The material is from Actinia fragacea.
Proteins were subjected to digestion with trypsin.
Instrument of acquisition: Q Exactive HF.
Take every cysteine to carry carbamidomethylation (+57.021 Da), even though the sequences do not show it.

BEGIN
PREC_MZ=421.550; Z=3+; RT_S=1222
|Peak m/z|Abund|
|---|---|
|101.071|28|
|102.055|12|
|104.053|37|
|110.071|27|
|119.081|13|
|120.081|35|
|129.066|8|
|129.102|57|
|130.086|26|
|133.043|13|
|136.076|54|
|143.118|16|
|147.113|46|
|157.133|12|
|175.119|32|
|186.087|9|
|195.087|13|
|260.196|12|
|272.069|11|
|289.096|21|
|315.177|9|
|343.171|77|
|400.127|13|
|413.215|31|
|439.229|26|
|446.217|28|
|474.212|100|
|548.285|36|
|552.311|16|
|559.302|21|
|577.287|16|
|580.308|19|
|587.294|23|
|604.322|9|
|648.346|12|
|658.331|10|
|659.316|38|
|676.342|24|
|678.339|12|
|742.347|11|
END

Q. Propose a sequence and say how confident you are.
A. RGEMLQCQIK (secure, 99%)

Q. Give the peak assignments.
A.
474.212  b4
343.171  b3
129.102  y1-H2O
147.113  y1
659.316  y5-NH3
104.053  immonium M
548.285  y4
446.217  a4
101.071  immonium Q
130.086  y1-NH3
676.342  y5
587.294  b5
559.302  a5
289.096  int(QC)
133.043  immonium C(cam)
260.196  y2
102.055  immonium E
315.177  a3

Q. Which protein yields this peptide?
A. Uncharacterized protein LOC116289387 isoform X1 (LOC116289387, A0A6P8H6X5, Actinia tenebrosa), residues 257 to 266.

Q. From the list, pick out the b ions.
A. b3, b4 and b5.

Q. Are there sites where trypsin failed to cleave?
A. 1 missed, following R1.

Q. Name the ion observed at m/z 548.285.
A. Assignment for m/z 548.285: y4, i.e. the last 4 residues (CQIK), charge 1+.